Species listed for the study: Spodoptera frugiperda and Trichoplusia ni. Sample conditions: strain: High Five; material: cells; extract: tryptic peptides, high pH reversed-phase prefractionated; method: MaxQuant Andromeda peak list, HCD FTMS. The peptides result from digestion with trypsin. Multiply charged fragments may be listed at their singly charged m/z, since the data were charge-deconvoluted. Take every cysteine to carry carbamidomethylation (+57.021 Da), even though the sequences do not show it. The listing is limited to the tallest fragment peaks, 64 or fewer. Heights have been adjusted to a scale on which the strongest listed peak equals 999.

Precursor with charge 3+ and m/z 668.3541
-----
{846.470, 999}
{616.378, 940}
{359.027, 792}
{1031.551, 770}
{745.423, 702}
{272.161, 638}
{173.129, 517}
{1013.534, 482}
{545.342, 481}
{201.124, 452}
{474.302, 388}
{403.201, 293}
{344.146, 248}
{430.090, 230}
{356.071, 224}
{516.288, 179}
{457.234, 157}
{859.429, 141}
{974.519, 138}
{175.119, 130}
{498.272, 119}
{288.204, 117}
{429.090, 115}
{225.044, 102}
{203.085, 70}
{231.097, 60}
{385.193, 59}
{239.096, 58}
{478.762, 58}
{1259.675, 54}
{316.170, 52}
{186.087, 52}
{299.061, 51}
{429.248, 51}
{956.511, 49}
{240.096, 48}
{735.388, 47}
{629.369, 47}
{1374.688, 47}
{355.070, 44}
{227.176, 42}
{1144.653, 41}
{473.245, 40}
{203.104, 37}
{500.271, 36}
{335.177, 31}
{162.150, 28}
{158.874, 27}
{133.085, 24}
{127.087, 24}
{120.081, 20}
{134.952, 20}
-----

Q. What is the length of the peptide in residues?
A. The peptide has 19 residues.

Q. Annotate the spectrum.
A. 175.119: y(1) +R; 288.204: y(2) +I; 474.302: y(4) +SV; 545.342: y(5) +A; 616.378: y(6) +A; 745.423: y(7) +E; 846.470: y(8) +T; 974.519: y(9) +Q; 1031.551: y(10) +G; 1374.688: y(13) +DDI; 201.124: b(2) +SL; 272.161: b(3) +A; 403.201: b(4) +M; 516.288: b(5) +I; 629.369: b(6) +L; 859.429: b(8) +DD; 956.511: y(9)-H2O; 478.762: y(9)-H2O²⁺; 1013.534: y(10)-H2O; 735.388: y(14)-H2O²⁺; 385.193: b(4)-H2O; 498.272: b(5)-H2O; 173.129: a(2); 186.087: internal GQ; 203.085: internal AM; 203.104: internal TE-CO; 227.176: internal IL; 231.097: internal TE; 316.170: internal LAM; 344.146: internal LDD; 473.245: internal MILD

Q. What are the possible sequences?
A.
* SLAMILDDIGQTEAASVIR (0.99)

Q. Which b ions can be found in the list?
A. b2, b3, b4, b5, b6 and b8.

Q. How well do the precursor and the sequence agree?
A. With a calculated m/z of 668.3541, the error comes to 0.0 ppm.